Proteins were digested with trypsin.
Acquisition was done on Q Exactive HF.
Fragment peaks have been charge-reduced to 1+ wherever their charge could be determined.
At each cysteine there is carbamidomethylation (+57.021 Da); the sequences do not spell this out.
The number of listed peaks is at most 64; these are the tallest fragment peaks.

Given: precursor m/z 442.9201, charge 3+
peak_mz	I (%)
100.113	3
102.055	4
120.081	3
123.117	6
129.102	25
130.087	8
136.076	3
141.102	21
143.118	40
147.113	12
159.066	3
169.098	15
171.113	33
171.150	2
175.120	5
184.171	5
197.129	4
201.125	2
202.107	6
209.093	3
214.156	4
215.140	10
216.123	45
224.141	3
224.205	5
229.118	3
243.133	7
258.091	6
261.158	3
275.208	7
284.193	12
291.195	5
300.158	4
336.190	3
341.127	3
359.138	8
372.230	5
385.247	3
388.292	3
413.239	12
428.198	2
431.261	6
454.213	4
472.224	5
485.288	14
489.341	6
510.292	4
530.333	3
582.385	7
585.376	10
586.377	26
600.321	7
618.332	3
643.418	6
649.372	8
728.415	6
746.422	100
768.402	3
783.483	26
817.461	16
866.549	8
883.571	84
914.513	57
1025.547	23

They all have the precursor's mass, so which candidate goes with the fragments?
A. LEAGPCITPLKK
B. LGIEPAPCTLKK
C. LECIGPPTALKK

B - LGIEPAPCTLKK. Matched b and y ions per candidate: 4 for A, 11 for B and 4 for C.

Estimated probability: 99%
Assignments: 147.113 = y1 +K | 275.208 = y2 +K | 388.292 = y3 +L | 489.341 = y4 +T | 649.372 = y5 +C | 746.422 = y6 +P | 817.461 = y7 +A | 914.513 = y8 +P | 171.113 = b2 +LG | 413.239 = b4 +IE | 510.292 = b5 +P | 129.102 = y1-18 | 130.087 = y1-17 | 728.415 = y6-18 | 1025.547 = y9-18 | 143.118 = a2 | 385.247 = a4 | 141.102 = int PA-28 | 169.098 = int PA | 197.129 = int TL-18 | 215.140 = int TL | 243.133 = int IE | 258.091 = int PC | 300.158 = int GIE | 341.127 = int PCT-18 | 359.138 = int PCT | 472.224 = int PCTL | 600.321 = int PCTLK | 102.055 = E immonium